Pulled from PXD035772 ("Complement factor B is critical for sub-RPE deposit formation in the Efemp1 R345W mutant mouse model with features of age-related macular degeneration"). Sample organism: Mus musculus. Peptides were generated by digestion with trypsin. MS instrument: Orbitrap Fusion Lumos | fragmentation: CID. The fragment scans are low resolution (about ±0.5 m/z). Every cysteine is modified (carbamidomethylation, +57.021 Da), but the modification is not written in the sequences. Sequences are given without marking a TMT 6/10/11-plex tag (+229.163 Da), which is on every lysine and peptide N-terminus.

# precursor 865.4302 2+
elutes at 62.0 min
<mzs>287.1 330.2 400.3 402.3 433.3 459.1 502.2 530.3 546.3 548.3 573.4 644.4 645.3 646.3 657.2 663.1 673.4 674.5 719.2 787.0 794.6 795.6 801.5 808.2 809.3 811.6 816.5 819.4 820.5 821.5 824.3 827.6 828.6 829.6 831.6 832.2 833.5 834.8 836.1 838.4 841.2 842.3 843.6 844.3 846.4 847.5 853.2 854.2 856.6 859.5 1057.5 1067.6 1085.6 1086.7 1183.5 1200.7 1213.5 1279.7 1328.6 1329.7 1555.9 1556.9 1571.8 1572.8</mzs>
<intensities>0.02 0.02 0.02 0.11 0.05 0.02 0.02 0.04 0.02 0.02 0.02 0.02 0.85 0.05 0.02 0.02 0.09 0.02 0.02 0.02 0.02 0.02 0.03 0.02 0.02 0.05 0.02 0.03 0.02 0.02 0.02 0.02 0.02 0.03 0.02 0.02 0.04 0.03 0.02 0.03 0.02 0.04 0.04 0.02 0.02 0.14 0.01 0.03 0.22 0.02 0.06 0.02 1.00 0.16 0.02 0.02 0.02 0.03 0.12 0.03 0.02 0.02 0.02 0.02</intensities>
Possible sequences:
  GDGADPEGEGVTLQR (99%)
Modifications: only the fixed ones
Mass error: -1.3 ppm
Explained intensity: 70%
Backbone bonds with an ion: 6 of 14
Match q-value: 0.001
Source protein: Large neutral amino acids transporter small subunit 1 (Slc7a5, Q9Z127)
Protein's organism: Mus musculus
Measured neutral mass: 1728.846 Da
Order not fixed by the main ion series: G3-A4, P6-E9, G10-V11, T12-R15
Fragment assignments: y6 = 673.4 | y10 = 1085.6 | y11 = 1200.7 | y13 = 1328.6 | b1 = 287.1 | b2 = 402.3 | b4 = 530.3 | b5 = 645.3 | b9 = 1057.5 | b11 = 1213.5 | y10-H2O = 1067.6 | precursor-H2O^2 = 856.6 | b5+i = 646.3 | y6+i = 674.5 | y10+i = 1086.7 | y13+i = 1329.7